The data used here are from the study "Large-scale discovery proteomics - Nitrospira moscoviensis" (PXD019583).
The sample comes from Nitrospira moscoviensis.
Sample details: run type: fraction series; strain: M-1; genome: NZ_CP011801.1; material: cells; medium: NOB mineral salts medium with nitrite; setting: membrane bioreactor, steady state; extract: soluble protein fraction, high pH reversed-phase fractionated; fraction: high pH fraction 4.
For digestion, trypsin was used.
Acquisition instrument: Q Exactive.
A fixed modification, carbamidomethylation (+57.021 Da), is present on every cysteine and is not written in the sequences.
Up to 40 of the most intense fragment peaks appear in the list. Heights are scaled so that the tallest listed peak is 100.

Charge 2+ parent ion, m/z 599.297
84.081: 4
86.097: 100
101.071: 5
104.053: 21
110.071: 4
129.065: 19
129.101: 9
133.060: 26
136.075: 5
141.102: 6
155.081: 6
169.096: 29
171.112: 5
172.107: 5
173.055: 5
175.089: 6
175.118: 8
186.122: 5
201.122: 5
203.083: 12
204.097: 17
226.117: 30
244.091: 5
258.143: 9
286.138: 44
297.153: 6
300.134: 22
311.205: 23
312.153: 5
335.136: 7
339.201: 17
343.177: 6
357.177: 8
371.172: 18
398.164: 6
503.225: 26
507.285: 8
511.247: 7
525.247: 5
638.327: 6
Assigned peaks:
m/z 86.097: imm(L/I)
m/z 286.138: b3
m/z 226.117: internal APG
m/z 169.096: internal AP
m/z 133.060: y2
m/z 503.225: y6
m/z 300.134: internal PAM
m/z 104.053: imm(M)
m/z 129.065: internal GA
m/z 371.172: internal PAMA
m/z 339.201: internal LAPG
m/z 204.097: y3
m/z 203.083: internal AM
m/z 258.143: a3
m/z 357.177: b4
m/z 335.136: y4
m/z 511.247: b6
m/z 141.102: internal AP-28
m/z 155.081: internal PG
m/z 175.089: internal AM-28
m/z 297.153: internal APGA
m/z 101.071: internal GA-28
m/z 173.055: b2
Best candidate: GDLAPGAIPAMAGG, 0.99
PTMs: none | Calculated monoisotopic mass: 1196.5860 Da | Explained intensity: 80% | Bond coverage: 8 of 13 | Taxon: Nitrospira moscoviensis | Observed mass: 1196.579 Da